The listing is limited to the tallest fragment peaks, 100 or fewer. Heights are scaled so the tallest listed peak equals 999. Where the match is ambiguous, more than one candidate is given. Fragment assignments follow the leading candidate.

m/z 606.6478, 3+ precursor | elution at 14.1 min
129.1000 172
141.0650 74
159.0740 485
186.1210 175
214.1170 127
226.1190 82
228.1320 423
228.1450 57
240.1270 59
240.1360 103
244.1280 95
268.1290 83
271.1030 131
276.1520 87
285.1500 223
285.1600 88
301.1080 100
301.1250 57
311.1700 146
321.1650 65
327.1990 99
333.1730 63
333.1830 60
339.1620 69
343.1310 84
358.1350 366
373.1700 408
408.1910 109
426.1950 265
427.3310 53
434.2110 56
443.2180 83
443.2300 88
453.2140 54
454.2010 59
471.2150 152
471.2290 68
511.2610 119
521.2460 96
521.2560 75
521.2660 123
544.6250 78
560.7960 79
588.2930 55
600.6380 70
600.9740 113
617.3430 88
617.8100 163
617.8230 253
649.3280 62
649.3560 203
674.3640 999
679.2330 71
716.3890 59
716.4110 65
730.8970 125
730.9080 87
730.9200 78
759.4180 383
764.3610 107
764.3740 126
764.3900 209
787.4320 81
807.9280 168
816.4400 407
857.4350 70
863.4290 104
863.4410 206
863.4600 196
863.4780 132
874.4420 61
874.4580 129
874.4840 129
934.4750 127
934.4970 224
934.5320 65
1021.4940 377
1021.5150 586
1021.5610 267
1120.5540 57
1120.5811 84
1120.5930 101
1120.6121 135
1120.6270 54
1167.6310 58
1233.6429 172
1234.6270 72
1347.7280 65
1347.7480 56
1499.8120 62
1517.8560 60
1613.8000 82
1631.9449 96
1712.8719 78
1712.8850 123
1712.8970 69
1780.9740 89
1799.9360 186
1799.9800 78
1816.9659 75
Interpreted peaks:
mz,ion
276.15,y2 +KE
333.17,y3 +G
434.21,y4 +T
521.26,y5 +S
649.36,y6 +K
764.37,y7 +D
863.44,y8 +V
934.48,y9 +A
1021.52,y10 +S
511.26,y10(2+)
1120.58,y11 +V
560.80,y11(2+)
1234.63,y12 +N
617.82,y12(2+)
1347.73,y13 +L
674.36,y13(2+)
730.90,y14(2+) +I
1517.86,y15 +G
759.42,y15(2+)
816.44,y16(2+) +N
544.63,y16(3+)
301.11,b3 +DAN
358.14,b4 +G
471.22,b5 +I
649.33,b13(2+)
1499.81,y15-H2O
1613.80,y16-H2O
807.93,y16-NH3(2+)
453.21,b5-H2O
454.20,b5-NH3
159.07,a2
443.23,a5
600.64,prec-H2O(3+)
600.97,prec-NH3(3+)
186.12,int GK
214.12,int NV
228.13,int LN
244.13,int DK
285.16,int NGI
327.20,int LNV
373.17,int SAVD
Proposed sequence: DANGILNVSAVDKSTGKE, probability 0.99
PTMs: none
Theoretical neutral mass: 1816.9167 Da
Mass error: +2.7 ppm
Intensity explained: 54%
Bonds covered: 15 of 17
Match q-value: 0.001
From protein: Heat shock cognate 71 kDa protein (HSPA8, P11142)
Position in protein: 481-498
Protein's organism: Homo sapiens
Precursor neutral mass: 1816.922 Da

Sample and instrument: The sample was prepared from Homo sapiens. Conditions of this sample: run type: fraction series; strain: IHW09060; material: HLA-homozygous B lymphoblastoid cells; medium: RPMI with 15% fetal bovine serum and sodium pyruvate; extract: HLA-DQ-bound peptides (SPVL3 antibody affinity eluate); fraction: RP-HPLC fraction 19. Protease: none. MS instrument: TripleTOF 5600.